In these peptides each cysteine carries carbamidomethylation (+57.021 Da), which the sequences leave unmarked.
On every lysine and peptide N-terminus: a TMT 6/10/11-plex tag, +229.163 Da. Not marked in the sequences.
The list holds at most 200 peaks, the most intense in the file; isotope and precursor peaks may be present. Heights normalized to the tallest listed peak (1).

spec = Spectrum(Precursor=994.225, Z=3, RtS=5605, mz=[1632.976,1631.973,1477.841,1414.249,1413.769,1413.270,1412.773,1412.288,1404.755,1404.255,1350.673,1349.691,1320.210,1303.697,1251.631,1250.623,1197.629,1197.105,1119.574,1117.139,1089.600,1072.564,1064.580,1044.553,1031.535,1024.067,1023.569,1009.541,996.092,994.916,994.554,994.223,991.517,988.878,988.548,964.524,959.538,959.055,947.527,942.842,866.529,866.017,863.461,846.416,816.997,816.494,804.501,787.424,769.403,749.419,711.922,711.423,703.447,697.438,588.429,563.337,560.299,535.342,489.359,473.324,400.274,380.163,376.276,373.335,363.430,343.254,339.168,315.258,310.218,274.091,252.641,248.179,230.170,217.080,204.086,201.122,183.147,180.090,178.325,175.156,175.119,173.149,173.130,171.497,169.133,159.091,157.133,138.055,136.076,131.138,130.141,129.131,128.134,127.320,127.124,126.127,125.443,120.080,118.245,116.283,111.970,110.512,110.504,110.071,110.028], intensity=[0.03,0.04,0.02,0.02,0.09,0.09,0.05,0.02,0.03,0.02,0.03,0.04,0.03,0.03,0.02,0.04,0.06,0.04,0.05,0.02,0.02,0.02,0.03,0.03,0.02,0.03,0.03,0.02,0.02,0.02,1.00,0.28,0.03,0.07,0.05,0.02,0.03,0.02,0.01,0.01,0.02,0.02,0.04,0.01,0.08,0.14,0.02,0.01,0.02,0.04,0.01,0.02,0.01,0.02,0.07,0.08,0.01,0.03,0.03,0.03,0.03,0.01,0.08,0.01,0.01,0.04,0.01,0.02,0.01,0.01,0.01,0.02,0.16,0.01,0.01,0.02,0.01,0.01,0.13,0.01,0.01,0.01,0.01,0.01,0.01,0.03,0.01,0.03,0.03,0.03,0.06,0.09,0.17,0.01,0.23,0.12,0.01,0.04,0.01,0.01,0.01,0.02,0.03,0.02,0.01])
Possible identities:
- LGYWNQQMVPIKEMTDVLK | 99%
Chemical formula: C128[13C]12H225N28[15N]3O35S2; Calculated monoisotopic mass: 2979.6534 Da; Matched intensity: 51%; Bonds covered: 17 of 18; Source protein: Transcription elongation factor SPT5 (SUPT5H, O00267); Location: 247-265; Measured neutral mass: 2979.653 Da
What each peak is:
| m/z | ion |
|---|---|
| 126.127 | reporter ion |
| 127.124 | reporter ion |
| 128.134 | reporter ion |
| 129.131 | reporter ion |
| 130.141 | reporter ion |
| 131.138 | reporter ion |
| 136.076 | Y immonium |
| 159.091 | W immonium |
| 217.080 | internal TD |
| 230.170 | intact tag |
| 315.258 | a1 |
| 343.254 | b1 |
| 376.276 | y1 |
| 400.274 | b2 |
| 489.359 | y2 |
| 535.342 | a3 |
| 563.337 | b3 |
| 588.429 | y3 |
| 703.447 | y4 |
| 711.423 | y8++ |
| 711.922 | y8++ 13C |
| 749.419 | b4 |
| 804.501 | y5 |
| 816.494 | y10++ |
| 816.997 | y10++ 13C |
| 863.461 | b5 |
| 866.017 | y11++ |
| 959.055 | b12++ |
| 988.548 | precursor-NH3+++ |
| 988.878 | precursor-NH3+++ 13C |
| 991.517 | b6 |
| 994.223 | precursor+++ |
| 1023.569 | b13++ |
| 1024.067 | b13++ 13C |
| 1064.580 | y7 |
| 1119.574 | b7 |
| 1197.105 | b16++ |
| 1250.623 | b8 |
| 1251.631 | b8 13C |
| 1349.691 | b9 |
| 1631.973 | y10 |
| 1632.976 | y10 13C |

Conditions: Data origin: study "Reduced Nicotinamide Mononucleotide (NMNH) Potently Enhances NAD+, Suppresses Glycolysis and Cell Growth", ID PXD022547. The sample comes from Homo sapiens. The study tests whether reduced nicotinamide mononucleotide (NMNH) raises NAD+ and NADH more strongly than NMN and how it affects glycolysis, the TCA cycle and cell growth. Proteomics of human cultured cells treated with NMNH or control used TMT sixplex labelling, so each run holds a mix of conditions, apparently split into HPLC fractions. Experimental condition: material: cultured cells. The sample was digested using trypsin. Fragment spectra were generated by HCD and measured on Orbitrap Fusion Lumos.